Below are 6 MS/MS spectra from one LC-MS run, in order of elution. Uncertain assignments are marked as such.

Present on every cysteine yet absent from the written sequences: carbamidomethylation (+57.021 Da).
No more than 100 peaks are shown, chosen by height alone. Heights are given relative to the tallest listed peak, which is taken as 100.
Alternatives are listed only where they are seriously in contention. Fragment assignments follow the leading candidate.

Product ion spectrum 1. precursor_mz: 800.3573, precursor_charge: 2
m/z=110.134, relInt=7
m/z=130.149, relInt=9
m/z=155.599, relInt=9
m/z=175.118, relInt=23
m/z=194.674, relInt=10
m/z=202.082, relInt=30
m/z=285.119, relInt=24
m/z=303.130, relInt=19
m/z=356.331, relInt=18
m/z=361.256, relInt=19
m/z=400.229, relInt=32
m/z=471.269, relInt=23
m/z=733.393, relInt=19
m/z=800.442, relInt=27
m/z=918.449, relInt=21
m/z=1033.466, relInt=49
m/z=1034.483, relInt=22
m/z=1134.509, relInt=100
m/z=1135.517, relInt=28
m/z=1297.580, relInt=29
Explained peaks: 175.118 [y1 +R], 400.229 [y3 +PQ], 471.269 [y4 +A], 918.449 [y8], 1033.466 [y9 +N[Deamidated]], 1134.509 [y10 +T], 1297.580 [y11 +Y], 202.082 [b2 +SN], 303.130 [b3 +T], 285.119 [b3-H2O], 1135.517 [y10 13C]
Peptide: SNTYTN[Deamidated]GENFAPQR - 98%

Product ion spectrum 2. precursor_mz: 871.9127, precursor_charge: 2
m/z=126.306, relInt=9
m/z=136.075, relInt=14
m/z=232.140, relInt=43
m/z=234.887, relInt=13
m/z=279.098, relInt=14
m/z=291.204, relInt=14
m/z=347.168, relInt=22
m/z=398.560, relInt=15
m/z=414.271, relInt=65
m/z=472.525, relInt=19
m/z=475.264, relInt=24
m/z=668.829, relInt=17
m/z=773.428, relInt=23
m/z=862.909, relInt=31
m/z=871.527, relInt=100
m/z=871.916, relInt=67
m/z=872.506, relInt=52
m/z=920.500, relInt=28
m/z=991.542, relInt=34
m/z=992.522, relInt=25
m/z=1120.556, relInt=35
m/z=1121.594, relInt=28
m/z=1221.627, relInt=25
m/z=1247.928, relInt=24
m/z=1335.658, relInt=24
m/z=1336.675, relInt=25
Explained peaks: 232.140 [y2 +GR], 347.168 [y3 +D], 475.264 [y4 +K], 773.428 [y7 +NAL], 920.500 [y8 +F], 991.542 [y9 +A], 1221.627 [y11 +TE], 1335.658 [y12 +N], 279.098 [b2 +YD], 862.909 [precursor-NH3++], 136.075 [imm. Y]
Peptide: YDQNTEAFNALKDGR with an M+1 precursor - 90% or YDQN[Deamidated]TEAFNALKDGR - 10%

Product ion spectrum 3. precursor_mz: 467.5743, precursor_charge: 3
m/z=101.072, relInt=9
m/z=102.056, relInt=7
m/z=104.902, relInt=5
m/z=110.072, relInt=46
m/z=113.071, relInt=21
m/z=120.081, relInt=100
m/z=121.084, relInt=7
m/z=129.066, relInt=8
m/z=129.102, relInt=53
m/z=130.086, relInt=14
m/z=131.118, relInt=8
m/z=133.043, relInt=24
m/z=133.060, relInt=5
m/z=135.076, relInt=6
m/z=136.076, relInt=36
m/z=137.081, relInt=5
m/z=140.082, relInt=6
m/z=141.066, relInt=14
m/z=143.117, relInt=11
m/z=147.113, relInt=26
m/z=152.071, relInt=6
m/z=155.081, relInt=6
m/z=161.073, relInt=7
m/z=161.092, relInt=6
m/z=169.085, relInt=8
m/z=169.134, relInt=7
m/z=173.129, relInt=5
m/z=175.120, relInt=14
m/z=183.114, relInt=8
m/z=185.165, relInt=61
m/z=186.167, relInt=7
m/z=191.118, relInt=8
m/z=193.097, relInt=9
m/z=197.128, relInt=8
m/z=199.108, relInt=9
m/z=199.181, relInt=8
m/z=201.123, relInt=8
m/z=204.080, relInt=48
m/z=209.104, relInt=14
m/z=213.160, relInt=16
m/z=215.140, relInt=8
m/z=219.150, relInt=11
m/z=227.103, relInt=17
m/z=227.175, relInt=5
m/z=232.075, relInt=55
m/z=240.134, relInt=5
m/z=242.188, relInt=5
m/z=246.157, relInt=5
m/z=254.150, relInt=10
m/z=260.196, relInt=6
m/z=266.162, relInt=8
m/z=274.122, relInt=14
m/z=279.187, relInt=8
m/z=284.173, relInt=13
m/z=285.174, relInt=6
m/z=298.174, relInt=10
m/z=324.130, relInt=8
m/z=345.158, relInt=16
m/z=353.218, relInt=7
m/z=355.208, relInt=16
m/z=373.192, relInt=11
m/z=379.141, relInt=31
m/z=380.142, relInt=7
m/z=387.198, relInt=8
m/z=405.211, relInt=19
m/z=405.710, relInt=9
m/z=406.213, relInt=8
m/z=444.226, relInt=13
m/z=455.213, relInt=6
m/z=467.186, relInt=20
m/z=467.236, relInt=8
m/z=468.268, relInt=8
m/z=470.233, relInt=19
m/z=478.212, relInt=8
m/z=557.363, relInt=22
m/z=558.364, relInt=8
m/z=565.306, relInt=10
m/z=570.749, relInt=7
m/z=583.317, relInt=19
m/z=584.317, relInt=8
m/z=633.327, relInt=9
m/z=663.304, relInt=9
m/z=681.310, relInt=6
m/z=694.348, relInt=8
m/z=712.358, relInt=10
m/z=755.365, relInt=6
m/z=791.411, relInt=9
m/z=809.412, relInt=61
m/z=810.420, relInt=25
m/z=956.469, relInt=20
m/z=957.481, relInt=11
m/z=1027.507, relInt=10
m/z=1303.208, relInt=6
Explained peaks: 147.113 [y1 +K], 284.173 [y2 +H], 355.208 [y3 +A], 470.233 [y4 +D], 583.317 [y5 +I], 712.358 [y6 +E], 809.412 [y7 +P], 405.211 [y7++], 956.469 [y8 +F], 1027.507 [y9 +A], 213.160 [b2 +VL], 373.192 [b3 +C], 444.226 [b4 +A], 129.102 [y1-H2O], 130.086 [y1-NH3], 266.162 [y2-H2O], 227.103 [y4-NH3++], 565.306 [y5-H2O], 694.348 [y6-H2O], 791.411 [y7-H2O], 185.165 [a2], 467.236 [precursor+++], 204.080 [internal CA-CO], 209.104 [internal AH], 232.075 [internal CA], 274.122 [internal LC], 324.130 [internal DAH], 345.158 [internal LCA], 379.141 [internal CAF], 455.213 [internal PEID], 663.304 [internal PEIDAH], 102.056 [imm. E], 110.072 [imm. H], 120.081 [imm. F], 133.043 [imm. C(cam)], 121.084 [imm. F 13C], 186.167 [a2 13C], 285.174 [y2 13C], 380.142 [internal CAF 13C], 405.710 [y7++ 13C], 406.213 [y7++ 13C2], 584.317 [y5 13C], 810.420 [y7 13C]
Peptide: VLCAFPEIDAHK with an M+1 precursor - 99%

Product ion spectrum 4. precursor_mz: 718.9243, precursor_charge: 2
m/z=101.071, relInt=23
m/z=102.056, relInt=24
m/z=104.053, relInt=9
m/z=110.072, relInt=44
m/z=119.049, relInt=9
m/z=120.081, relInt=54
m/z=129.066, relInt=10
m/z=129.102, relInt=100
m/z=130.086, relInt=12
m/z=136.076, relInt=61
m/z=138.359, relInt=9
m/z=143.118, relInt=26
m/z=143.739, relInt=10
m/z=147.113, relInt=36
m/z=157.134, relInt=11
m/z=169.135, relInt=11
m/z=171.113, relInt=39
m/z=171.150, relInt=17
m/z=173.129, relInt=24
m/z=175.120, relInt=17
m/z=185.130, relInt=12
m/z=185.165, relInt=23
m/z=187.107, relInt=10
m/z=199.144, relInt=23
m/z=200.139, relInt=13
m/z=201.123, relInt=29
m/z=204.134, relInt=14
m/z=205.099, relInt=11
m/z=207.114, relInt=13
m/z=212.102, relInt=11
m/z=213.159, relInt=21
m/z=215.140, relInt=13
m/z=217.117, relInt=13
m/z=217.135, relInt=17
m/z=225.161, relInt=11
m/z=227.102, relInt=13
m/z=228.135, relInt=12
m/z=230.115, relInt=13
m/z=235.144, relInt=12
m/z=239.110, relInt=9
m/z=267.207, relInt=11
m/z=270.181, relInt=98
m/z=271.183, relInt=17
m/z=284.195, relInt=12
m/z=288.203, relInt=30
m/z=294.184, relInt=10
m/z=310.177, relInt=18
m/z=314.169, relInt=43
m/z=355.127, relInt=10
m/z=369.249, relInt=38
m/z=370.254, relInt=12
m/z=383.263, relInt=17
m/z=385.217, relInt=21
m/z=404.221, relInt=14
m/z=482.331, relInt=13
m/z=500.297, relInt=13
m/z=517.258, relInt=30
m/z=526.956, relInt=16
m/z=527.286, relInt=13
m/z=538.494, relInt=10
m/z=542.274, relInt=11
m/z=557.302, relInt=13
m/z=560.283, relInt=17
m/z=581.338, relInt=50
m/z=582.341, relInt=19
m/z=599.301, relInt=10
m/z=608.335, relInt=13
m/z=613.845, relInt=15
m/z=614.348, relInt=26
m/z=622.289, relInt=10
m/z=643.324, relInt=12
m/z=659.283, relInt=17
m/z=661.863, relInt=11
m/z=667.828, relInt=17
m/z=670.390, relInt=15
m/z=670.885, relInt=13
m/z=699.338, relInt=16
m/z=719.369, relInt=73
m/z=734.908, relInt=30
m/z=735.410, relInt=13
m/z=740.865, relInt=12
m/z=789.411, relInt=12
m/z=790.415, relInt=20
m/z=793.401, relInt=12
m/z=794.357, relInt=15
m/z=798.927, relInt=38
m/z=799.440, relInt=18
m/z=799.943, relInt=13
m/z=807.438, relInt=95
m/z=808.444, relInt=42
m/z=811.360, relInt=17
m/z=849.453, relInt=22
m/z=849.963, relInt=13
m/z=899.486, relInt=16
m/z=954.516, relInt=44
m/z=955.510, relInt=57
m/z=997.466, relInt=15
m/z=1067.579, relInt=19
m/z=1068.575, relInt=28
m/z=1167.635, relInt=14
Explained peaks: 147.113 [y1 +K], 385.217 [y3 +HT], 581.338 [y5 +PV], 807.438 [y7 +PE], 404.221 [y7++], 1067.579 [y9 +LF], 171.113 [b2 +GL], 270.181 [b3 +V], 369.249 [b4 +V], 482.331 [b5 +L], 129.102 [y1-H2O], 130.086 [y1-NH3], 790.415 [y7-NH3], 143.118 [a2], 560.283 [internal PEPVH], 102.056 [imm. E], 110.072 [imm. H], 120.081 [imm. F], 271.183 [b3 13C], 370.254 [b4 13C], 582.341 [y5 13C], 808.444 [y7 13C], 1068.575 [y9 13C]
Peptide: GLVVLFPEPVHTK with an M+1 precursor - 99%

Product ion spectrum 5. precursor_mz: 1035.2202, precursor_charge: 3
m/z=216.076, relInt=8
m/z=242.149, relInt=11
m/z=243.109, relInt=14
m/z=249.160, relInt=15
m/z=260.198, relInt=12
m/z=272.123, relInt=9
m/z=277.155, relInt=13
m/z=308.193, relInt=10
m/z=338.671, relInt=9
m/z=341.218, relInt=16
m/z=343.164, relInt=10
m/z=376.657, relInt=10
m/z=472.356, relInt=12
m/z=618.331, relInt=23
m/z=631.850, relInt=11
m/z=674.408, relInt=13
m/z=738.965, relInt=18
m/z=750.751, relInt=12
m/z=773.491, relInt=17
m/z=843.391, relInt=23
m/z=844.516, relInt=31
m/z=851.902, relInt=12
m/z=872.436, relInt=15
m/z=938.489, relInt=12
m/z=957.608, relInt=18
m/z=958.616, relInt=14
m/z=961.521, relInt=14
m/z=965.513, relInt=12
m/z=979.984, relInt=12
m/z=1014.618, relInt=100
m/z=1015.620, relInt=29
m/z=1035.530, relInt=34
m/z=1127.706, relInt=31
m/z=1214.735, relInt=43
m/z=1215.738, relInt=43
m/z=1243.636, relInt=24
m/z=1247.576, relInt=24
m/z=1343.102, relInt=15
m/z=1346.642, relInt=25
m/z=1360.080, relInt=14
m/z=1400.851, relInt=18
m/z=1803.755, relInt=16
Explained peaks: 260.198 [y2 +LK], 472.356 [y4 +VI], 674.408 [y6 +SD], 773.491 [y7 +V], 844.516 [y8 +A], 957.608 [y9 +L], 1014.618 [y10 +G], 1127.706 [y11 +I], 1214.735 [y12 +S], 1400.851 [y14 +SV], 277.155 [b2 +YL], 618.331 [b5 +QNV], 1247.576 [b10], 1346.642 [b11 +V], 851.902 [b14++ +NNQ], 843.391 [b14-NH3++], 249.160 [a2], 242.149 [internal LQ], 243.109 [internal QN], 341.218 [internal GLAV], 958.616 [y9 13C], 1015.620 [y10 13C], 1215.738 [y12 13C]
Peptide: YLQNVYSNHQVNNQSVSIGLAVSDVILK with an M+1 precursor - 98%

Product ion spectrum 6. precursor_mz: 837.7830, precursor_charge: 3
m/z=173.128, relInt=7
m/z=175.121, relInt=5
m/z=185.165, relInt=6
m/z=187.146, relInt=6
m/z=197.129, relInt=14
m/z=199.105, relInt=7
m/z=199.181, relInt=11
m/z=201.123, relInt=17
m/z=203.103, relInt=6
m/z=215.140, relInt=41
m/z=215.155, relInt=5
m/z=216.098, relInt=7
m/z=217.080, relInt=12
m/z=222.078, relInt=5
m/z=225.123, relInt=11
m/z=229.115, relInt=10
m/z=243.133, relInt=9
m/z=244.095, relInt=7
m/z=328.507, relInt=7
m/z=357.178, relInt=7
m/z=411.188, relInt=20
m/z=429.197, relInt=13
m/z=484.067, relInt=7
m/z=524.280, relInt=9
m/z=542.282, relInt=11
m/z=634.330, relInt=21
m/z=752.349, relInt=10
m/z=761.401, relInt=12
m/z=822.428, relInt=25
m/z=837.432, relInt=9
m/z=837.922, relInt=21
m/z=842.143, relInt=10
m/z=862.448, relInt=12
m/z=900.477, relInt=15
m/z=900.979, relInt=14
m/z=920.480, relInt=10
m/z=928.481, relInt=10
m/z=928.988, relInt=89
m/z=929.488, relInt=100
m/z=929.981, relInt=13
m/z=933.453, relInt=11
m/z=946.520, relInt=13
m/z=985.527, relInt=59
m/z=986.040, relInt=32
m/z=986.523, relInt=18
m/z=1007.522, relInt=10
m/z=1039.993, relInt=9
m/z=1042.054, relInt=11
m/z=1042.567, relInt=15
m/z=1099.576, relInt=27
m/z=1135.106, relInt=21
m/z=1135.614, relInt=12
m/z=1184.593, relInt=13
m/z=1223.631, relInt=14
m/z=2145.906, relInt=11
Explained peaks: 175.121 [y1 +R], 634.330 [y5], 822.428 [y15++], 900.477 [y17++ +GV], 928.988 [y18++ +G], 985.527 [y19++ +L], 1042.054 [y20++ +L], 1099.576 [y21++ +D], 1135.106 [y22++ +A], 243.133 [b2 +EL], 429.197 [b4 +AD], 542.282 [b5 +L], 920.480 [y18-NH3++], 225.123 [b2-H2O], 411.188 [b4-H2O], 524.280 [b5-H2O], 215.140 [a2], 173.128 [internal IS-CO], 201.123 [internal IS], 900.979 [y17++ 13C], 929.488 [y18++ 13C], 1135.614 [y22++ 13C]
Peptide: ELADLLGGVVGATRPAIEDGW[Oxidation]ISR - 35% or something unlisted - 65%

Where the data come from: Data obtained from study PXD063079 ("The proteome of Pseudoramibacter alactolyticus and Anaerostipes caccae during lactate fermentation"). The study's record names Anaerostipes caccae and Pseudoramibacter alactolyticus. Experimental condition: material: cells; time: mid-exponential phase. Cleavage enzyme: trypsin. Recorded with HCD fragmentation (instrument: Q Exactive).